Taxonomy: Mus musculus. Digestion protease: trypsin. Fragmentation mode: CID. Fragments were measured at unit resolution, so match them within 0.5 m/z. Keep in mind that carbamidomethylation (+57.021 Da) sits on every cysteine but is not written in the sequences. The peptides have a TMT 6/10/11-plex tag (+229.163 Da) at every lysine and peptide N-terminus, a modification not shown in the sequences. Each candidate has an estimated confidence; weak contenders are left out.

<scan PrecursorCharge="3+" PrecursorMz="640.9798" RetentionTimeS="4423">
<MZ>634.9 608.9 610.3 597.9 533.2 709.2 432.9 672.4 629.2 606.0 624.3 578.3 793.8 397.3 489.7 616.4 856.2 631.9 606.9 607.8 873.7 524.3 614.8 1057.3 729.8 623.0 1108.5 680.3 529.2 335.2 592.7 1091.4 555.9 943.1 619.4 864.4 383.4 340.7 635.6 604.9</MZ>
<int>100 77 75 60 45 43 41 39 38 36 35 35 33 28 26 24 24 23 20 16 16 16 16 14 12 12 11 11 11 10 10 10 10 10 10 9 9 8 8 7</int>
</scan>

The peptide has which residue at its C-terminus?
Arginine, R.

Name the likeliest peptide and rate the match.
1. HAELIANSFMDQCR 99%

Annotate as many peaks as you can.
{"precursor-H2O+++": 634.9, "b9-H2O++": 597.9, "b8++": 533.2, "y5": 709.2, "b6++": 432.9, "b10++": 672.4, "y4": 578.3, "b12++": 793.8, "b5++": 397.3, "b7++": 489.7, "y6": 856.2, "b13++": 873.7, "b8-H2O++": 524.3, "y8": 1057.3, "b11++": 729.8, "b4": 680.3, "y8++": 529.2, "y2": 335.2, "y7": 943.1, "b6": 864.4, "b4++": 340.7}

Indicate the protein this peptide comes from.
Ataxin-10 (Atxn10, P28658), residues 271 to 284.